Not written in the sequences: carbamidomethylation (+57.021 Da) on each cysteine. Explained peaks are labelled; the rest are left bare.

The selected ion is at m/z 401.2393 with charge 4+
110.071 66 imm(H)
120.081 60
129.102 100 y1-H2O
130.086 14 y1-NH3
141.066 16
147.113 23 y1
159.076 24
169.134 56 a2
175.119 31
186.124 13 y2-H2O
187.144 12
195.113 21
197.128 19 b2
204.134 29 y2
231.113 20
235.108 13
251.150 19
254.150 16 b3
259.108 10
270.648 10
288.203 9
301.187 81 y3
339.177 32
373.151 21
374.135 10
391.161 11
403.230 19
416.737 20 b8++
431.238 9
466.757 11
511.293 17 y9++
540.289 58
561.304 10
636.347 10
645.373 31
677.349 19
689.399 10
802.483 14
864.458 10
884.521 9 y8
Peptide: PVGTILHNVELKPGK (almost certain)
Modifications: none | Formula: C73H124N20O20 | Monoisotopic mass: 1600.9301 Da | Error: -1.2 ppm | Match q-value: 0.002 | Taxon: Sulfurospirillum multivorans | Cleavage: one end was not made by the enzyme | Residues whose order the peaks leave open: P1-V2, T4-L6, V9-K12

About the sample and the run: The study's record names Sulfurospirillum multivorans and Sulfurospirillum cavolei NBRC 109482. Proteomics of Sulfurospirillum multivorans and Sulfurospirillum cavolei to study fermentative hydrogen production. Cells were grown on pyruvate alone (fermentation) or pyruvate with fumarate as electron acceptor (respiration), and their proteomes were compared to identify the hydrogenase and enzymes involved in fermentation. Sample details: material: cells; extract: crude extract, short SDS gel cleanup. Proteolysis was carried out with trypsin. Peptides were fragmented with HCD and the spectra were recorded on Orbitrap Fusion.